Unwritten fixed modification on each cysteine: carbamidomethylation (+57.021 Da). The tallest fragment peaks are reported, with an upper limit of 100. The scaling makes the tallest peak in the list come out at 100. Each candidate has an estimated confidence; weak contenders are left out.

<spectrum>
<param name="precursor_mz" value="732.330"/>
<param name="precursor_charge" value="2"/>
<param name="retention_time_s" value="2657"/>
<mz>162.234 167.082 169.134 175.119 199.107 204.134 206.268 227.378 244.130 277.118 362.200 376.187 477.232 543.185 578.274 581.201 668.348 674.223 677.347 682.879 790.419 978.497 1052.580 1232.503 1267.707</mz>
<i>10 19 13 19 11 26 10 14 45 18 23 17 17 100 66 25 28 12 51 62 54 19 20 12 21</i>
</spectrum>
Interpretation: (pyro)-QMENGMLVTDSAGK
ID confidence: confident
Close rivals: nothing close
Mods: cyclisation to pyroglutamate on the N-terminus
Molecular formula: C59H98N16O23S2
Monoisotopic mass: 1462.6432 Da
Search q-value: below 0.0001
Protein: Multidrug resistance-associated protein 1 (ABCC1, P33527)
Position in protein: 895-908
Protein's organism: Homo sapiens
Precursor neutral mass: 1462.645 Da
Matched peaks: 204.13 [y2+]; 362.20 [y4+]; 477.23 [y5+]; 578.27 [y6+]; 677.35 [y7+]; 790.42 [y8+]; 978.50 [y10+]; 543.19 [b5+]; 674.22 [b6+]

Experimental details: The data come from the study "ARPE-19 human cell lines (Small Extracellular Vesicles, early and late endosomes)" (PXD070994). Organism(s): Homo sapiens. Recorded for this sample: strain: ARPE-19; material: late endosomes; genotype: wild type. The digesting enzyme was trypsin. Spectra from Q Exactive HF.